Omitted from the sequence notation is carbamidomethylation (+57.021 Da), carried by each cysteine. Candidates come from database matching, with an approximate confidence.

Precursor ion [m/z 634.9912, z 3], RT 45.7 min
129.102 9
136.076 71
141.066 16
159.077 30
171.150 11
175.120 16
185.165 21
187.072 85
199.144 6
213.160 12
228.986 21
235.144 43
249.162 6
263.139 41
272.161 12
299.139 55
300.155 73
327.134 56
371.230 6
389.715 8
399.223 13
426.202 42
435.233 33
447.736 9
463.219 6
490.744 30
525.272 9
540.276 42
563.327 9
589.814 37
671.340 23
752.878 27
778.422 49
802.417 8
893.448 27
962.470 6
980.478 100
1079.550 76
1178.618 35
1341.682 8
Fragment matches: y1 at 175.120 | y3 at 435.233 | y4 at 563.327 | y7 at 778.422 | y7²⁺ at 389.715 | y8 at 893.448 | y9 at 980.478 | y9²⁺ at 490.744 | y10 at 1079.550 | y10²⁺ at 540.276 | y11 at 1178.618 | y11²⁺ at 589.814 | y12 at 1341.682 | y12²⁺ at 671.340 | y13²⁺ at 752.878 | y14²⁺ at 802.417 | b2 at 187.072 | b3 at 300.155 | b4 at 399.223 | y9-H2O at 962.470 | a2 at 159.077 | a3 at 272.161 | a4 at 371.230 | VV-CO internal at 171.150 | LV-CO internal at 185.165 | VV internal at 199.144 | LV internal at 213.160 | VY-CO internal at 235.144 | VY internal at 263.139 | YY-CO internal at 299.139 | YY internal at 327.134 | VYY internal at 426.202 | VYYV internal at 525.272 | Y immonium at 136.076
Assignment: GELVYYVVSDGSAKPYR
Probability: 0.99
Mods: none
Calculated monoisotopic mass: 1901.9523 Da
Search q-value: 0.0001
Precursor neutral mass: 1901.952 Da
Residues whose order the peaks leave open: G1-E2, G11-A13, P15-Y16

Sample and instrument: The sample was digested using trypsin. The instrument in this experiment was Orbitrap Exploris 480; ions were fragmented by HCD.